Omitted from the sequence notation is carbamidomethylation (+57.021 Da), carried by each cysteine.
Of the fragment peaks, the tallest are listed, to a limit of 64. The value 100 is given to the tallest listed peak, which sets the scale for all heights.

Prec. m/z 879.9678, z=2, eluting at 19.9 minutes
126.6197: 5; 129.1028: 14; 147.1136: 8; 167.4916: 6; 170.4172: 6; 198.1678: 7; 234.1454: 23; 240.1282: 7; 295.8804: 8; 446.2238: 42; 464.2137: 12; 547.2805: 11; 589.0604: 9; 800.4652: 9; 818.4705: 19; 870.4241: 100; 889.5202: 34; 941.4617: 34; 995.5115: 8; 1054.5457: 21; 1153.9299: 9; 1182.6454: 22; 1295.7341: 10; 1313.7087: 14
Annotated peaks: y1 +K = 147.1136, y2 +S = 234.1454, y4 +PD = 446.2238, y5 +T = 547.2805, y8 +PPE = 870.4241, y9 +A = 941.4617, y10 +I = 1054.5457, y11 +K = 1182.6454, y12 +I = 1295.7341, b5 = 464.2137, b8 +IKI = 818.4705, b9 +A = 889.5202, b13 = 1313.7087, y1-H2O = 129.1028, b8-H2O = 800.4652
Candidate: FASASIKIAPPETPDSK
P(correct): 99%
Mass error: +0.6 ppm | Bonds covered: 9 of 16 | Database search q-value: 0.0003 | Source protein: Insulin-like growth factor 2 mRNA-binding protein 1 (IGF2BP1, Q9NZI8) | Species: Homo sapiens

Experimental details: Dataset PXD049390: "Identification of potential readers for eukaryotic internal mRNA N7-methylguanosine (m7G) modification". The sample analysed here came from Homo sapiens. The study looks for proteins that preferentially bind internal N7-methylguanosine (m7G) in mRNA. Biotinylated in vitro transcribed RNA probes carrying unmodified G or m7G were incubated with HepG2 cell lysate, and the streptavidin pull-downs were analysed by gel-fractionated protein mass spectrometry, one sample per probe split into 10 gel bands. Digestion: trypsin. Measured on Orbitrap Fusion Lumos.